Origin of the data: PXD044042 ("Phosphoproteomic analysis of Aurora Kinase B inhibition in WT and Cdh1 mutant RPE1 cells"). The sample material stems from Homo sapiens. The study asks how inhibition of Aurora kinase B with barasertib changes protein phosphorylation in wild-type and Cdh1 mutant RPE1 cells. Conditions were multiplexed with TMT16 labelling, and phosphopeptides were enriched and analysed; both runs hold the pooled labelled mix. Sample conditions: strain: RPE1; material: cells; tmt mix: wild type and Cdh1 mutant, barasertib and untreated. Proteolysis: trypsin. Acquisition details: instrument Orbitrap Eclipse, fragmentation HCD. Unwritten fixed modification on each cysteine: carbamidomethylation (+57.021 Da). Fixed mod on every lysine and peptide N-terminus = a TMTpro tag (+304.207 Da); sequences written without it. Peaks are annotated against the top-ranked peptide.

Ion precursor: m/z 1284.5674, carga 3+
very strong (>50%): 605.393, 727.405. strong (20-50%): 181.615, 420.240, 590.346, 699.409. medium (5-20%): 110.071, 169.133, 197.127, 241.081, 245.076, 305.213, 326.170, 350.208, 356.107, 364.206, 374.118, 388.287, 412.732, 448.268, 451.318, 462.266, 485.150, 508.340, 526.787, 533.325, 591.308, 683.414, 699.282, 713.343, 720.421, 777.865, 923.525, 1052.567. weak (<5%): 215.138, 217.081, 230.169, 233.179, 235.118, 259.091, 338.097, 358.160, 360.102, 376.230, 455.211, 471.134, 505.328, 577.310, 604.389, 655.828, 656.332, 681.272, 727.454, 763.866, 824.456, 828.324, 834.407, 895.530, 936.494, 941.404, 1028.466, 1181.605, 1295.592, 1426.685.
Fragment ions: 110.071 immonium H, 169.133 int PV-CO, 197.127 int PV, 217.081 int ES, 235.118 int HP, 241.081 int EE-H2O, 245.076 int ED, 259.091 int EE, 305.213 whole tag, 326.170 int PVE, 356.107 int EED-H2O, 358.160 int VEE, 360.102 int DED, 364.206 b4^2+, 374.118 int EED, 412.732 b5^2+, 420.240 b1, 451.318 y1, 455.211 int PVEE, 462.266 b6^2+, 505.328 a2, 508.340 y2, 526.787 b7^2+, 533.325 b2, 590.346 b3, 591.308 b8^2+, 605.393 y3, 655.828 b9^2+, 656.332 b9^2+ 13C, 699.282 int PVEEED, 699.409 a4, 713.343 b10^2+, 720.421 y4, 727.405 b4, 777.865 b11^2+, 824.456 b5, 834.407 b12^2+, 895.530 a6, 923.525 b6, 936.494 y6, 1028.466 b16^2+, 1052.567 b7, 1181.605 b8, 1295.592 y9
Assignment: DLGHPVEEEDELESGDQEDEDDESEDPGK
Probability correct: 0.99
Alternatives: none
Elemental formula: C145[13C]14H241N35[15N]4O71
Monoisotopic mass: 3850.6798 Da
Bond coverage: 19 of 28
Source protein: General vesicular transport factor p115 (USO1, O60763)
Location: 929-957
Neutral mass: 3850.680 Da